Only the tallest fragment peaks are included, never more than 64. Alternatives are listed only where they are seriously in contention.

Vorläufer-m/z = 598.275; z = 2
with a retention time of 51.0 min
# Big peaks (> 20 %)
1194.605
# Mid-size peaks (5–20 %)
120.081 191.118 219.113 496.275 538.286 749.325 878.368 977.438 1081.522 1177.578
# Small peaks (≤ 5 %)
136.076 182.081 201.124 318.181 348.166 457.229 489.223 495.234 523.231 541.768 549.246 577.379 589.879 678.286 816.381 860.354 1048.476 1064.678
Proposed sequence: FAVEAENREM
Est. probability: 99%
Also possible: -
Formula: C50H78N14O18S; Theoretical neutral mass: 1194.5339 Da; Share of listed intensity explained: 31%; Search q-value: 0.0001; Organism: Homo sapiens
Fragment matches: 549.246 = y4 | 678.286 = y5 | 749.325 = y6 | 878.368 = y7 | 977.438 = y8 | 489.223 = y8(2+) | 1048.476 = y9 | 219.113 = b2 | 318.181 = b3 | 860.354 = y7-18 | 191.118 = a2 | 120.081 = imm F

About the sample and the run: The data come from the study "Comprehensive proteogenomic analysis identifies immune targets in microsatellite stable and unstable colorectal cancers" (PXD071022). Sample organism: Homo sapiens. The sample: material: primary tumor tissue (colon); clinical group: colorectal adenocarcinoma; extract: HLA class I peptides (W6/32 immunoprecipitation). These peptides were analyzed without prior protease digestion. Acquisition was done on Orbitrap Ascend.